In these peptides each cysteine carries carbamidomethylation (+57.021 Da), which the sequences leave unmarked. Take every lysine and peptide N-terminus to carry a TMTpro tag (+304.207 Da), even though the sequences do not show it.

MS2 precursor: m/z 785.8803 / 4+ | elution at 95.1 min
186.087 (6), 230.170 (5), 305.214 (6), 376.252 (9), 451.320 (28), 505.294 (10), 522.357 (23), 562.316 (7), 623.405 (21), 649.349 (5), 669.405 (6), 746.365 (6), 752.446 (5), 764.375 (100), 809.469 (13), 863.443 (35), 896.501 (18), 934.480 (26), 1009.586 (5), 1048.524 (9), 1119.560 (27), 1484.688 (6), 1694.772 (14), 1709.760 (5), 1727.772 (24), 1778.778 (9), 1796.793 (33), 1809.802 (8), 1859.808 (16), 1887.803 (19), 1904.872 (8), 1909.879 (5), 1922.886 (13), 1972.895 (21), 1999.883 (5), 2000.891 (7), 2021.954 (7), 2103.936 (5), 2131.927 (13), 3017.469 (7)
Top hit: AEGSDVANAVLDGADCIMLSGETAK plus a calcium ion in place of two protons (+37.947 Da), site not determined 90%
Measured neutral mass: 3139.492 Da
Fragment matches: 186.087 -> int AN, 305.214 -> intact tag, 376.252 -> b1, 451.320 -> y1, 505.294 -> b2, 522.357 -> y2, 562.316 -> b3, 623.405 -> y3, 649.349 -> b4, 746.365 -> b5-18, 752.446 -> y4, 764.375 -> b5, 809.469 -> y5, 863.443 -> b6, 896.501 -> y6, 934.480 -> b7, 1009.586 -> y7, 1048.524 -> b8, 1119.560 -> b9, 1694.772 -> y13, 1709.760 -> b15-18, 1727.772 -> b15, 1809.802 -> y14, 1859.808 -> a16, 1887.803 -> b16, 1904.872 -> y15-18, 1922.886 -> y15, 1972.895 -> a17, 2000.891 -> b17, 2021.954 -> y16, 2103.936 -> a18, 2131.927 -> b18

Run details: Taxonomy: Rattus norvegicus. Sample details: material: hippocampus; time: young adult (8 weeks old at start); tmt mix: ethanol gavage and water gavage rats; fraction: 17. The protease used was trypsin. The instrument used was Q Exactive HF.